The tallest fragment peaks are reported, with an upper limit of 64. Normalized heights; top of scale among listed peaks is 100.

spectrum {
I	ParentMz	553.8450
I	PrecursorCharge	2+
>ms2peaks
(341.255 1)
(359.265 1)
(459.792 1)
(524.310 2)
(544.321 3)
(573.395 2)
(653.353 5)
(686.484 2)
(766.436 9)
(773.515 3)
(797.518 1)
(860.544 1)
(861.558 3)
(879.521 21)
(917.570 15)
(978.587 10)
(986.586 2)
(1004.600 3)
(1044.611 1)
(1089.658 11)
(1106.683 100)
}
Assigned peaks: 524.310 = y3, 653.353 = y4, 766.436 = y5, 879.521 = y6, 978.587 = y7, 341.255 = b3, 797.518 = b6, 1106.683 = precursor
Candidate: KVLLEK[hydroxyisobutyryl]YK
Match confidence: 90%
PTMs: hydroxyisobutyrylation on K6; Elemental formula: C53H91N11O14; Calculated monoisotopic mass: 1105.6747 Da; Mass error: +0.7 ppm; Matched intensity: 75%; Protein: Signal peptidase complex subunit 2 (Spcs2, Q9CYN2); Residues: 66-73; Taxon: Mus musculus; Residues the ladder does not order: Y7-K8

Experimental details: Organism of origin: Mus musculus. Conditions of this sample: material: kidney. The peptides come from proteins digested with trypsin. Source instrument: timsTOF Pro. Charge deconvolution was applied to those fragments whose charge was readable.